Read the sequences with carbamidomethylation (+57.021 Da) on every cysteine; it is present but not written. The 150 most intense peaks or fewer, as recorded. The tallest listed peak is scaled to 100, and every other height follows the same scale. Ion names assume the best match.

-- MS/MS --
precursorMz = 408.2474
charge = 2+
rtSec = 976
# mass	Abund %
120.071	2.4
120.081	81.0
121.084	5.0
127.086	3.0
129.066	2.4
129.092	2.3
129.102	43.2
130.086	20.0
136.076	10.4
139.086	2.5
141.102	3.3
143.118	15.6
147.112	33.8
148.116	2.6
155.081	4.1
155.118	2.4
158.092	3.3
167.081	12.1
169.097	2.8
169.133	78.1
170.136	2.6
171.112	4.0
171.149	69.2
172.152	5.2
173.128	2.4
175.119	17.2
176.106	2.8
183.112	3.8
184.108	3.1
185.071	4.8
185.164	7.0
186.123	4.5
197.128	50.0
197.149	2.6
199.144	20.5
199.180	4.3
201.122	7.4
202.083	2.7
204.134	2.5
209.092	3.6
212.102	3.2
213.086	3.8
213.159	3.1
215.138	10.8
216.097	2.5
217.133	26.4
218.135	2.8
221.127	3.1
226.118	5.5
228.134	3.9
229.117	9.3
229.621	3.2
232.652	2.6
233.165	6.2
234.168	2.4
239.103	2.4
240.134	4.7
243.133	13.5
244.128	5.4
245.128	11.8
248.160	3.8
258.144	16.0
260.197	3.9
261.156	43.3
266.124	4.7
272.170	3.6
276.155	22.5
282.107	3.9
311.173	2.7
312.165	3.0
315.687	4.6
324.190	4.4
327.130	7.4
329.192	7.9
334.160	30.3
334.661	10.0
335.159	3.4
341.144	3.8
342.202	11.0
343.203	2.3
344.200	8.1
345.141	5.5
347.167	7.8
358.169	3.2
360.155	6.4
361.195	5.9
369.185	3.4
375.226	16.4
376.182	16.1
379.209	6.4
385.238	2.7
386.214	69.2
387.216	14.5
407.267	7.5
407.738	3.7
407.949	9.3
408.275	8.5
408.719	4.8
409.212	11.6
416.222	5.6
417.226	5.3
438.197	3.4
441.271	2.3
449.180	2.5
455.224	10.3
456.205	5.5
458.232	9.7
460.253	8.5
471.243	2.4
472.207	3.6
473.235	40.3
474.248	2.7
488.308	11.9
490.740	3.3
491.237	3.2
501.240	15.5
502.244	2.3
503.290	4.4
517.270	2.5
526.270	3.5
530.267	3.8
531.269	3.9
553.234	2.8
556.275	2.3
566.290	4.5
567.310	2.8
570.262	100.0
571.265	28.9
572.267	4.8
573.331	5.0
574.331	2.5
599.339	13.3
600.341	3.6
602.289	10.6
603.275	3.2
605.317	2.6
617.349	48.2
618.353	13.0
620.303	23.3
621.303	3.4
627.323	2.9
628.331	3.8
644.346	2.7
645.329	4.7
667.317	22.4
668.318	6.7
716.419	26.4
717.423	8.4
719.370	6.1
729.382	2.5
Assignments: 147.112: y1 +K, 276.155: y2 +E, 375.226: y3 +V, 488.308: y4 +I, 617.349: y5 +E, 716.419: y6 +V, 199.144: b2 +VV, 441.271: b4 +EI, 129.102: y1-H2O, 130.086: y1-NH3, 258.144: y2-H2O, 599.339: y5-H2O, 171.149: a2, 324.190: internal VEI-H2O, 342.202: internal VEI, 471.243: internal EIVE, 148.116: y1 isotope, 172.152: a2 isotope, 343.203: internal VEI isotope, 600.341: y5-H2O isotope, 618.353: y5 isotope, 717.423: y6 isotope
ID: VVEIVEK
ID confidence: secure
Modified residues: none; Cleavages seen: 6 of 6; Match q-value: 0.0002; Observed mass: 814.480 Da; Residues the ladder does not order: none

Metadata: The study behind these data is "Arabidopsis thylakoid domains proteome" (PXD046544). The sample is from Arabidopsis thaliana. The peptides come from proteins digested with trypsin. The instrument was Q Exactive, and the fragmentation method was HCD.